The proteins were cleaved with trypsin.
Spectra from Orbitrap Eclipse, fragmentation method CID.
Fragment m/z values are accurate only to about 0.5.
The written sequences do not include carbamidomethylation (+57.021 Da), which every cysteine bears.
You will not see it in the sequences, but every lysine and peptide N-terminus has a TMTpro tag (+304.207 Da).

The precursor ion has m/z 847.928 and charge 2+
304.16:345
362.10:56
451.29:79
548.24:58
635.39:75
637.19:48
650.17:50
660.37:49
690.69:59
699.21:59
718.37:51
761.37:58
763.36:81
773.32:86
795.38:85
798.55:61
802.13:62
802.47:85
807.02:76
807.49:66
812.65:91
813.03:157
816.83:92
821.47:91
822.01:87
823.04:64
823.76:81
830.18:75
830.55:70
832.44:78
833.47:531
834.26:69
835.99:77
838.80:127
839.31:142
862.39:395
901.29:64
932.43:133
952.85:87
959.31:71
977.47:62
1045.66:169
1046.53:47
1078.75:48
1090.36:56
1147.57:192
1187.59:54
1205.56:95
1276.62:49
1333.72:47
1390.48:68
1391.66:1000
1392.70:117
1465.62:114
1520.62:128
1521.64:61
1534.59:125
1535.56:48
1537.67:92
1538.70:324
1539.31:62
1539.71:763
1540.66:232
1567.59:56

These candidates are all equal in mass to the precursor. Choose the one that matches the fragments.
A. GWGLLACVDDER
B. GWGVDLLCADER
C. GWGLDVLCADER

C, i.e. GWGLDVLCADER.

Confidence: almost certain, 99%
Assignments: 304.16 y2, 362.10 b1, 548.24 b2, 650.17 y5, 718.37 b4, 763.36 y6, 833.47 b5, 838.80 precursor-18^2+, 862.39 y7, 932.43 b6, 959.31 y8-18, 977.47 y8, 1045.66 b7, 1046.53 b7 13C, 1090.36 y9, 1147.57 y10, 1187.59 b8-18, 1205.56 b8, 1276.62 b9, 1333.72 y11, 1391.66 b10, 1392.70 b10 13C, 1520.62 b11, 1521.64 b11 13C